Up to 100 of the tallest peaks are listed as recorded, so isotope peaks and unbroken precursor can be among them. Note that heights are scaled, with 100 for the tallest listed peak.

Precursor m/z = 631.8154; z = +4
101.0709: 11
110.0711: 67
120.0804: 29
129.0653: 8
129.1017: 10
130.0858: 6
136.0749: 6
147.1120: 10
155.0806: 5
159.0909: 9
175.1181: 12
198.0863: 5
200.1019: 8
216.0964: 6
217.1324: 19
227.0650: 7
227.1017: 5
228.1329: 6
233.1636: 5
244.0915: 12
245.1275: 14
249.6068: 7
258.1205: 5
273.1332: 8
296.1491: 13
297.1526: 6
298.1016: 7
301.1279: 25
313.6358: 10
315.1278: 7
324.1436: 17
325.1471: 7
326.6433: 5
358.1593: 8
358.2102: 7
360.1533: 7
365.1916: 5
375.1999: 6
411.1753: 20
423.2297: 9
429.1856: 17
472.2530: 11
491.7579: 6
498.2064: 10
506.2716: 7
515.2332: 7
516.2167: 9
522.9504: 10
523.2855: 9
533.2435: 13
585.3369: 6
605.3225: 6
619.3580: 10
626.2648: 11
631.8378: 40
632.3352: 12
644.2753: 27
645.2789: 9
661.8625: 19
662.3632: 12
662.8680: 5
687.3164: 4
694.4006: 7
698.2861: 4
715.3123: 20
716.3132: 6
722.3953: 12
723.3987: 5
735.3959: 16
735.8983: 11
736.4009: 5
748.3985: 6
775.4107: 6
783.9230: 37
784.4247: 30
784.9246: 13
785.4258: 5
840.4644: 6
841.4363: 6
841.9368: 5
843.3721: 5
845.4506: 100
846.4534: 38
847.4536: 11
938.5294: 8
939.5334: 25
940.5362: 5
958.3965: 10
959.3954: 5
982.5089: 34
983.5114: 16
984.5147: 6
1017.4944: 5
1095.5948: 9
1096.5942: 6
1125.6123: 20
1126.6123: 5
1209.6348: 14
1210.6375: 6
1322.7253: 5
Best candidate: HYQSQAQDPFLNLHPEISMLR
How sure: 99%
Runners-up: none found
PTMs: none | Elemental formula: C112H170N32O33S | Error: -0.2 ppm | Bond coverage: 17 of 20
Fragment ions: y1 175.12 | y4 506.27 | y5 619.36 | y6 748.40 | y7 845.45 | y7^2 423.23 | y8 982.51 | y8^2 491.76 | y9 1095.59 | y10 1209.63 | y10^2 605.32 | y11 1322.73 | y11^2 661.86 | y12^2 735.40 | y13^2 783.92 | y13^3 522.95 | y14^2 841.44 | b2 301.13 | b3 429.19 | b4 516.22 | b5 644.28 | b6 715.31 | b6^2 358.16 | b7 843.37 | b8 958.40 | y4-17^2 245.13 | y13-17^2 775.41 | b3-18 411.18 | b4-18 498.21 | b4-18^2 249.61 | b5-18 626.26 | b5-18^2 313.64 | b6-17 698.29 | a2 273.13 | a6 687.32 | QS-18 internal 198.09 | QA internal 200.10 | QS internal 216.10 | PE internal 227.10 | LN internal 228.13 | QD internal 244.09 | AQD internal 315.13 | PFL internal 358.21 | DPF internal 360.15 | NLH internal 365.19 | FLN internal 375.20 | PFLN internal 472.25 | PFLNL internal 585.34 | PFLNLH internal 722.40 | Imm-Q 101.07 | Imm-H 110.07 | Imm-F 120.08 | Imm-Y 136.07 | y13^3 M+1 523.29 | b5 M+1 645.28 | y11^2 M+1 662.36 | y11^2 M+2 662.87 | b6 M+1 716.31 | PFLNLH internal M+1 723.40 | y12^2 M+1 735.90 | y12^2 M+2 736.40 | y13^2 M+1 784.42 | y13^2 M+2 784.92 | y13^2 M+3 785.43 | y14^2 M+1 841.94 | y7 M+1 846.45 | y7 M+2 847.45 | b8 M+1 959.40 | y8 M+1 983.51 | y8 M+2 984.51 | y9 M+1 1096.59 | y10 M+1 1210.64

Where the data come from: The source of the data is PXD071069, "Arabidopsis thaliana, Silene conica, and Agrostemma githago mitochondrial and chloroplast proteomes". Conditions of this sample: organism: Arabidopsis thaliana; strain: Col-0; material: purified chloroplasts from rosette leaves; time: about 9 weeks after sowing; medium: potting mix, short day (10 h light); extract: PreOmics iST lysis, S-trap tryptic digest. Peptides were generated by digestion with trypsin. Tandem mass spectra were obtained on Q Exactive HF by means of HCD fragmentation.